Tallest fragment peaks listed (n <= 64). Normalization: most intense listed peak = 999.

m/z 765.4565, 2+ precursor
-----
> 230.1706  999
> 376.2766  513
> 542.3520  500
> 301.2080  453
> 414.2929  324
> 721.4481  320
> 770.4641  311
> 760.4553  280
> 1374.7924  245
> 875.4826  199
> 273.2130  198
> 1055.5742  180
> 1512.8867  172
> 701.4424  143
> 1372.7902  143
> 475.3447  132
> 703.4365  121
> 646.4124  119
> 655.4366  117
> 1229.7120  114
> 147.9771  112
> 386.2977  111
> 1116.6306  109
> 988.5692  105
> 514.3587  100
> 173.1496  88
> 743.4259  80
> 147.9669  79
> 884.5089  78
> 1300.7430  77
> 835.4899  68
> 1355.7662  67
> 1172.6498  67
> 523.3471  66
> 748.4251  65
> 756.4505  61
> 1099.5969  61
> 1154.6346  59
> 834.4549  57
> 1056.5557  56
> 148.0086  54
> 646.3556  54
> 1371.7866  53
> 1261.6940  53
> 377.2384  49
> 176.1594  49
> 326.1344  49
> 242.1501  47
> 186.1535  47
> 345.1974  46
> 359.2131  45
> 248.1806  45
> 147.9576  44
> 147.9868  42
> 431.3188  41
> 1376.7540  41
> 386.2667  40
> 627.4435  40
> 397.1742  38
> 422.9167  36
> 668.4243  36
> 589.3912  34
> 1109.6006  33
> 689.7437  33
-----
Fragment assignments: 376.2766 is y1 +K[+229.1629], 475.3447 is y2 +V, 589.3912 is y3 +N, 646.4124 is y4 +G, 760.4553 is y5 +N, 875.4826 is y6 +D, 988.5692 is y7 +I, 1116.6306 is y8 +Q, 1229.7120 is y9 +L, 301.2080 is b1 +[+229.1629]-A, 414.2929 is b2 +L, 542.3520 is b3 +Q, 655.4366 is b4 +I, 770.4641 is b5 +D, 884.5089 is b6 +N, 1055.5742 is b8 +GN, 1154.6346 is b9 +V, 743.4259 is y5-NH3, 1099.5969 is y8-NH3, 273.2130 is a1, 386.2977 is a2, 514.3587 is a3, 627.4435 is a4, 756.4505 is prec-H2O(2+), 242.1501 is internal LQ, 230.1706 is intact tag
ID: [+229.1629]-ALQIDNGNVK[+229.1629]
ID confidence: confident
Alternatives: nothing close
Chemical formula: C61[13C]8H118N16[15N]2O20
Theoretical neutral mass: 1528.8979 Da
Bonds covered: 9 of 9
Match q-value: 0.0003
Precursor neutral mass: 1528.898 Da

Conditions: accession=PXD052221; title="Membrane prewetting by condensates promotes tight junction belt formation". The sample was prepared from Canis lupus familiaris. Recorded for this sample: strain: MDCK-II. Proteins were proteolysed with trypsin. Source instrument: Orbitrap Fusion Lumos.